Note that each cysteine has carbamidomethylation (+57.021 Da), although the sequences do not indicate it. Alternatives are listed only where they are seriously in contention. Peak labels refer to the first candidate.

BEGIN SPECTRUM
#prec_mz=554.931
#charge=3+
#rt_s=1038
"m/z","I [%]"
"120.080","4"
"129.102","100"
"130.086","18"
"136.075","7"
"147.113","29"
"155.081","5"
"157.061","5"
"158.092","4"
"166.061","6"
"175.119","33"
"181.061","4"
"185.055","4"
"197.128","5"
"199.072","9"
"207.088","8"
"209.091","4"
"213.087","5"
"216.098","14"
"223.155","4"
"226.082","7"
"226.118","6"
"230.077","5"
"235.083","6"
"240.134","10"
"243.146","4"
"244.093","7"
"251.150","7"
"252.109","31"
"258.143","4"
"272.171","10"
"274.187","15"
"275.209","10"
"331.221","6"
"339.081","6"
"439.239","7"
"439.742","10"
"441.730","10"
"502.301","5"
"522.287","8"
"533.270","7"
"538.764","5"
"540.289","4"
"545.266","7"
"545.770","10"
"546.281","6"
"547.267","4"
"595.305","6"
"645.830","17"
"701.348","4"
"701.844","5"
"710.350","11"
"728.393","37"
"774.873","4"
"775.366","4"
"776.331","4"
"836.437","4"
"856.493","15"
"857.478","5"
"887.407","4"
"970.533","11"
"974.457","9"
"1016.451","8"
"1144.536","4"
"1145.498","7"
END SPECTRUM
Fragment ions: 147.113 -> y1 +K | 275.209 -> y2 +K | 538.764 -> y8++ | 595.305 -> y9++ +L | 645.830 -> y10++ +T | 710.350 -> y11++ +E | 774.873 -> y12++ +E | 244.093 -> b2 +NE | 129.102 -> y1-H2O | 130.086 -> y1-NH3 | 258.143 -> y4-H2O++ | 701.348 -> y11-H2O++ | 701.844 -> y11-NH3++ | 226.082 -> b2-H2O | 216.098 -> a2
Possible sequences: {"NEETLREEEEEKK": 0.99}
Chemical formula: C67H111N19O30
Calculated mass: 1661.7744 Da
Protein match: Small ribosomal subunit protein mS25 (MRPS25, P82663)
Organism: Homo sapiens
Precursor neutral mass: 1661.771 Da
Stretches of unproven order: R6-E11

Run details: The sample was sourced from Homo sapiens. Conditions of this sample: strain: UM-UC-3; material: cultured cells; genotype: empty vector control; health: urothelial carcinoma; medium: DMEM GlutaMAX with 10% fetal calf serum. The digesting enzyme was trypsin. The instrument was Q Exactive, and the fragmentation method was HCD.